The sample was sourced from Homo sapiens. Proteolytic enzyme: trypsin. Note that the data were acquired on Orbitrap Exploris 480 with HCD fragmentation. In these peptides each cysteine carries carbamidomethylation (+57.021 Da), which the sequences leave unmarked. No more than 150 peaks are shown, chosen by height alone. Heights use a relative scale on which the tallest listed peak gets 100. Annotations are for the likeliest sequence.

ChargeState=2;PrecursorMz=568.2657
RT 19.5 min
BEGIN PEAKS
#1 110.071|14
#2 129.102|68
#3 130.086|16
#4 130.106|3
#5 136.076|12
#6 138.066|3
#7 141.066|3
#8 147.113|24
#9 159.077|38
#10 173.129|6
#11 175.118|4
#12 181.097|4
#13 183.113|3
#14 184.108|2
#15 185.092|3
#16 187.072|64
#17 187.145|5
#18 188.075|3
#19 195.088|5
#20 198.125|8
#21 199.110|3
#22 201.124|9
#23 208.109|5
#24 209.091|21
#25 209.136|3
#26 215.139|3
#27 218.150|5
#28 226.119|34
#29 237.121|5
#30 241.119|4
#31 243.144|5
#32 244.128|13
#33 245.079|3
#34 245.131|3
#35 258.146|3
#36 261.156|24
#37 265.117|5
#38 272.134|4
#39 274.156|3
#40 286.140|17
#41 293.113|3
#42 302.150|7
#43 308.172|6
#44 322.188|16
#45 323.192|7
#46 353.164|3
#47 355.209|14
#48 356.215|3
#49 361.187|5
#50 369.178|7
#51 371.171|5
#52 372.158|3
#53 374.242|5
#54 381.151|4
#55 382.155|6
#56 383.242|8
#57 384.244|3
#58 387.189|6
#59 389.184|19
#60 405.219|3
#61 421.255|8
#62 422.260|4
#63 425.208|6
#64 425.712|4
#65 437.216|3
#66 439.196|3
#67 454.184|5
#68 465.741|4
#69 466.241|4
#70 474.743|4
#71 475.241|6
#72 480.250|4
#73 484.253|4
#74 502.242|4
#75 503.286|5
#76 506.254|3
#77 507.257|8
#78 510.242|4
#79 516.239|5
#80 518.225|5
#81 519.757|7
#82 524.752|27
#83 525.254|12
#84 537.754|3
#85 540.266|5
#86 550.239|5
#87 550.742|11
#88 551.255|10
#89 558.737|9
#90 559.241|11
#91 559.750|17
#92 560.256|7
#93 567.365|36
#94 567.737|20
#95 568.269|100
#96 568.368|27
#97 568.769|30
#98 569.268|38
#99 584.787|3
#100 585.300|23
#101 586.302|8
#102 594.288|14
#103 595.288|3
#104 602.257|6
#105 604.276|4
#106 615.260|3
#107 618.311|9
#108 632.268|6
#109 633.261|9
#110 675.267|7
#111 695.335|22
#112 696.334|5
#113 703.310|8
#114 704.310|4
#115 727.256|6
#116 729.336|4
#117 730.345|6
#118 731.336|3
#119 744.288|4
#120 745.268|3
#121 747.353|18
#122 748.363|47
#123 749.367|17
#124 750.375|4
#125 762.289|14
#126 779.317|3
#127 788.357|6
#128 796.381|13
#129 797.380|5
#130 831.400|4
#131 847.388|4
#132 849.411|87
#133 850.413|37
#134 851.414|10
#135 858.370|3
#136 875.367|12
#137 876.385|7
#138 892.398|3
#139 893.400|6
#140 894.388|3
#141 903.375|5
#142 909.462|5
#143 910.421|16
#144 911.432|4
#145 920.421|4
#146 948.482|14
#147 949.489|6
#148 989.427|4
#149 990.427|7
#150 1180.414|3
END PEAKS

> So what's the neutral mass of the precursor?
Subtract 1.00728 from the m/z and multiply the result by 2: 1134.517 Da.

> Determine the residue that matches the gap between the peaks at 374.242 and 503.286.
It works out to 129.044, which fits glutamate (E) (residue mass 129.043).

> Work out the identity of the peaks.
129.102 (y1-H2O), 130.086 (y1-NH3), 130.106 (y1-H2O isotope), 136.076 (imm(Y)), 147.113 (y1), 198.125 (a2), 208.109 (b2-H2O), 209.091 (b2-NH3), 226.119 (b2), 243.144 (y4-H2O^2+), 244.128 (y2-NH3), 245.131 (y2-NH3 isotope), 261.156 (y2), 361.187 (a3), 371.171 (b3-H2O), 372.158 (b3-NH3), 374.242 (y3), 389.184 (b3), 503.286 (y4), 518.225 (b4), 519.757 (y8^2+), 559.750 (precursor-NH3^2+), 560.256 (precursor-NH3^2+ isotope), 568.269 (precursor^2+), 568.769 (precursor^2+ isotope), 569.268 (precursor^2+ 2nd isotope), 618.311 (y5), 633.261 (b5), 729.336 (y6-H2O), 744.288 (b6-H2O), 745.268 (b6-NH3), 747.353 (y6), 762.289 (b6), 847.388 (a7), 858.370 (b7-NH3), 875.367 (b7), 892.398 (y7-H2O), 893.400 (y7-NH3), 910.421 (y7), 911.432 (y7 isotope), 989.427 (b8)

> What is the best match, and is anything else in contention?
N(-nh3)KYEDEINK
Probability: 0.90

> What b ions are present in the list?
b2, b3, b4, b5, b6, b7 and b8.